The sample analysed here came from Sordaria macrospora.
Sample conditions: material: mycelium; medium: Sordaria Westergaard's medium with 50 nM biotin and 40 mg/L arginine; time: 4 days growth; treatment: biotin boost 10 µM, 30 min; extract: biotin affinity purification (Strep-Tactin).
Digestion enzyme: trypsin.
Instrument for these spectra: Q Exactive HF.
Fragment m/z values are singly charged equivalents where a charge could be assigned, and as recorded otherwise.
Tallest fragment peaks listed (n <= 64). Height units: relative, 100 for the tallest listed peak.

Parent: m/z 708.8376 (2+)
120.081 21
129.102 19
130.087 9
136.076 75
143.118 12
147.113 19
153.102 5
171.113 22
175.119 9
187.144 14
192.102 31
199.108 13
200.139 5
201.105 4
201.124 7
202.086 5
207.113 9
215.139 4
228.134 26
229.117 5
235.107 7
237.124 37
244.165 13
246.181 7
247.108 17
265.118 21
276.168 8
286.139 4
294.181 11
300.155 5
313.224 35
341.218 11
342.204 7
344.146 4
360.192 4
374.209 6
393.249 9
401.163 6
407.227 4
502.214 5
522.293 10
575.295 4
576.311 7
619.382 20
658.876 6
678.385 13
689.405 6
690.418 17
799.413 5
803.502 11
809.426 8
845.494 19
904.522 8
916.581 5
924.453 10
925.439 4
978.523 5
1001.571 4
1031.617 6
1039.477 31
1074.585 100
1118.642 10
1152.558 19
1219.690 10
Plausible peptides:
* YTIDDMGVEVFK (firm, 99%)
Modifications: none; Elemental formula: C64H97N13O21S; Calculated monoisotopic mass: 1415.6643 Da; Backbone bonds with an ion: 9 of 11; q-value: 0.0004; From protein: Sulfite reductase [NADPH] subunit beta (SMACR_07163, A0A8S8ZTY8); Protein positions: 1268-1279
Labelled peaks:
y1+ +K: 147.113
y2+ +F: 294.181
y3+ +V: 393.249
y4+ +E: 522.293
y6+ +GV: 678.385
y7+ +M: 809.426
y8+ +D: 924.453
y9+ +D: 1039.477
y10+ +I: 1152.558
b2+ +YT: 265.118
y1-H2O+: 129.102
y1-NH3+: 130.087
b2-H2O+: 247.108
b3-H2O+: 360.192
a2+: 237.124
internal GVE: 286.139
internal IDD: 344.146
F immonium: 120.081
Y immonium: 136.076